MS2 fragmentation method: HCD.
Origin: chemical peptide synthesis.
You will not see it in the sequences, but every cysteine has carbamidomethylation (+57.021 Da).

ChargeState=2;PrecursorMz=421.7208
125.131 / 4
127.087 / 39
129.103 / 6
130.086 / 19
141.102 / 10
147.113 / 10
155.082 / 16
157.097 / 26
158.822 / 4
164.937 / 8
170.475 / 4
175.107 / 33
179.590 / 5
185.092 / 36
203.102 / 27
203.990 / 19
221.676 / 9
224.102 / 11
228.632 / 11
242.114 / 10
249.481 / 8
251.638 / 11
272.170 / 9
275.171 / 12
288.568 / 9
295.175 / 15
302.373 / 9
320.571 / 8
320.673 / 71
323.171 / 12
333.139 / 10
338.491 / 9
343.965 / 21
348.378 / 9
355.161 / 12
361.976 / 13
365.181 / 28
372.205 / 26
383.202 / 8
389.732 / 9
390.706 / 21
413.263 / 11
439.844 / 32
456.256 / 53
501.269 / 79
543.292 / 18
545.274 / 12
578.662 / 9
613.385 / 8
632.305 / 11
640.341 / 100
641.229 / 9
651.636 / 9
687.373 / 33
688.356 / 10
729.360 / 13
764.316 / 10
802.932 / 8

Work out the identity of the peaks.
175.107 a2
185.092 b2-H2O
203.102 b2
228.632 y4^2
272.170 y2
320.673 y6^2
456.256 y4
543.292 y5
640.341 y6

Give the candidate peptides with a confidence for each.
1) TTPSPSPR (high)

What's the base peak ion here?
m/z 640.341 is assigned as y6, that is, the last 6 residues (PSPSPR), charge 1+.